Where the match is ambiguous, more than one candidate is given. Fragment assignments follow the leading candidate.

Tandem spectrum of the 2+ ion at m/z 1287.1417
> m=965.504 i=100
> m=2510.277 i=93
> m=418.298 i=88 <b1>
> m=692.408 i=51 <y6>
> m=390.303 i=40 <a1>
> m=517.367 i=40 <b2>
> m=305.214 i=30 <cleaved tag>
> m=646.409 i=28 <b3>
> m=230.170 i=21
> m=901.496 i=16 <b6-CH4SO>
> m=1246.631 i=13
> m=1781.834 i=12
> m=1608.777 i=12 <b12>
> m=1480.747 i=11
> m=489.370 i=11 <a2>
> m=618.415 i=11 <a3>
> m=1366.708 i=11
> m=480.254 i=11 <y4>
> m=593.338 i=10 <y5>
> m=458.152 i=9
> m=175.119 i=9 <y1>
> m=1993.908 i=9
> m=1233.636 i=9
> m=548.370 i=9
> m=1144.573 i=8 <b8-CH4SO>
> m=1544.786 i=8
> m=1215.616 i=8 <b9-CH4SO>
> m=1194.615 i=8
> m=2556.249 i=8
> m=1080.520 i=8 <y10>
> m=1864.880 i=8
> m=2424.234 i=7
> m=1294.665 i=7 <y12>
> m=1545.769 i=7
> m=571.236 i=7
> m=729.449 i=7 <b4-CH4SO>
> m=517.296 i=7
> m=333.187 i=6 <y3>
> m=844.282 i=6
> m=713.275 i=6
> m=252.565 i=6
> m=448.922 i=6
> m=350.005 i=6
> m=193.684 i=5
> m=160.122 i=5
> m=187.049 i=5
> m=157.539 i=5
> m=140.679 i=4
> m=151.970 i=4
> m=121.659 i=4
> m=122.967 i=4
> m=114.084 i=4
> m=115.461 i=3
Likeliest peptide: (tmtpro)-IVEM(ox)GDENATLDGTDVLFTGR
Assignment confidence: secure, 99%
Modifications: a TMTpro tag on the N-terminus and oxidation on M4 | Monoisotopic mass: 2572.2651 Da | Explained intensity: 48% | Bonds covered: 11 of 20 | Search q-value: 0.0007 | Protein: Putative hydrolase DDAH2 (Ddah2, Q99LD8) | Residues: 114-134 | Protein's organism: Mus musculus | Neutral mass: 2572.269 Da | Order taken from the database: M4-A9, T10-L11, G13-D15, T19-G20

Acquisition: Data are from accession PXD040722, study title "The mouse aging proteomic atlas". Species sampled: Mus musculus. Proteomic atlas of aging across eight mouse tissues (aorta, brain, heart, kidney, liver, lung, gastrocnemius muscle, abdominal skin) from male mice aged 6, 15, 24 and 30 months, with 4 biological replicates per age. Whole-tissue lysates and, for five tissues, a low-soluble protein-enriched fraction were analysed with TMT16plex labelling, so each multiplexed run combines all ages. Sample conditions: strain: C57BL/6J; genotype: wild type; mixed in run: ages 6, 15, 24 and 30 months. Digestion enzyme: trypsin. Instrument = Orbitrap Fusion Lumos.